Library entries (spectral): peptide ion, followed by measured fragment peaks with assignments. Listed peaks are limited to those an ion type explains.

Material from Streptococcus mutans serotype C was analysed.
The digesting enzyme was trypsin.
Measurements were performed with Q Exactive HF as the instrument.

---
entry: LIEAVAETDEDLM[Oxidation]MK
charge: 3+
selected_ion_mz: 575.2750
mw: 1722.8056
peak_mz: [129.102, 130.086, 147.113, 199.180, 227.175, 261.122, 278.152, 314.170, 413.237, 425.188, 427.254, 538.277, 653.302, 897.363]
abundance: [77, 17, 28, 100, 30, 18, 25, 25, 18, 33, 25, 59, 21, 23]
ann: ["y1-H2O", "y1-NH3", "y1", "a2", "b2", "y2-NH3", "y2", "int(IEA)", "int(IEAV)", "y3", "b4", "y4", "y5", "y7"]
Reliability: very likely
Alternative assignments: LIEAVAETDEDLMM[Oxidation]K [long shot]